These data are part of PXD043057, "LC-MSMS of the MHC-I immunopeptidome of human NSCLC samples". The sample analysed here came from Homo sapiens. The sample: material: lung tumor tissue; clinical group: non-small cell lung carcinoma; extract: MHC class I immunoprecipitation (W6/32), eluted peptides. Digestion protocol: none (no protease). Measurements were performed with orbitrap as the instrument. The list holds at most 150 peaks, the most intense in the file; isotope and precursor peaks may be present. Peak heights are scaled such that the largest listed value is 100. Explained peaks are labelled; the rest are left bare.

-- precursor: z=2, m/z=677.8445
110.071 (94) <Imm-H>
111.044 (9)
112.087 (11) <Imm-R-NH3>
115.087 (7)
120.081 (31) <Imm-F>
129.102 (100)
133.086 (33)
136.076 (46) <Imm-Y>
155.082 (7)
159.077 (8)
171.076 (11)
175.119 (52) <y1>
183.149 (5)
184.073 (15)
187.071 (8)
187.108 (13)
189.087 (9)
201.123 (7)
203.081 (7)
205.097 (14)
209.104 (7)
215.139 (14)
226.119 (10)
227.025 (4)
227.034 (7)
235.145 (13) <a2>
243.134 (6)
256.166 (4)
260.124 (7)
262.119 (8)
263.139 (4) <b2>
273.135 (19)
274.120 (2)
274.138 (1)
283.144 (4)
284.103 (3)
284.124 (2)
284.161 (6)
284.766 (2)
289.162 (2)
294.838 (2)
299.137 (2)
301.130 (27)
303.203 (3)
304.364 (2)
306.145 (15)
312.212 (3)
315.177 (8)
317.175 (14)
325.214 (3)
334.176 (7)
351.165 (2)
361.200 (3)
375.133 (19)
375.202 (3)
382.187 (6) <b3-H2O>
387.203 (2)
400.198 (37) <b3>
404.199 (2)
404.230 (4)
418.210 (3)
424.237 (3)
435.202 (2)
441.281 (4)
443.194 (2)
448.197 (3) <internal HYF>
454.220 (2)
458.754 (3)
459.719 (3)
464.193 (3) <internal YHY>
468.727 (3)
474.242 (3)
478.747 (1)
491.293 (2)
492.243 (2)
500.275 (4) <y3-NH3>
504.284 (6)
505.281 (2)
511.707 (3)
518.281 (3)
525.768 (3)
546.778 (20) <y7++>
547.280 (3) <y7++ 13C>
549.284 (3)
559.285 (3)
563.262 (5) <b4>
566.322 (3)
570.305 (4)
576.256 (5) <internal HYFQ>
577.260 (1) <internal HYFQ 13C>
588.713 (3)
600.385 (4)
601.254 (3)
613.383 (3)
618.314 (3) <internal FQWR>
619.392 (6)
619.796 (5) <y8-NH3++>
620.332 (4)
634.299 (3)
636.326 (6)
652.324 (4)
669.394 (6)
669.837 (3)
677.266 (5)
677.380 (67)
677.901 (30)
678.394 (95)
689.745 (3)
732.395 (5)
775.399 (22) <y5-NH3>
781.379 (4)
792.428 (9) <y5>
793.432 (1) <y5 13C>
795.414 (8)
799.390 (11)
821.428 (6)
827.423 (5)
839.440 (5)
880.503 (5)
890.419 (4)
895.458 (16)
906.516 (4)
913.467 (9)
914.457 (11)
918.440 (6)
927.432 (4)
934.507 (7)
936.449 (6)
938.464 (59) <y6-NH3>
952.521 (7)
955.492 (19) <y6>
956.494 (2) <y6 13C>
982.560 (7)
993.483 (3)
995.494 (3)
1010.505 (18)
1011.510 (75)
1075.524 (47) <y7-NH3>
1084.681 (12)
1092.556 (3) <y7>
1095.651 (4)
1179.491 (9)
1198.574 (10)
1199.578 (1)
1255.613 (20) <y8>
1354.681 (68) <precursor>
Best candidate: VYHYFQWRR
Confidence: 98%
PTMs: none; Molecular formula: C66H87N19O13; Calculated mass: 1353.6731 Da; Precursor mass error: +1.0 ppm; Share of listed intensity explained: 36%; Cleavages seen: 5 of 8; Protein match: Cytochrome c oxidase assembly protein COX14 (COX14, Q96I36); Location: 34-42; Taxon: Homo sapiens; Precursor neutral mass: 1353.674 Da; Stretches of unproven order: F5-R8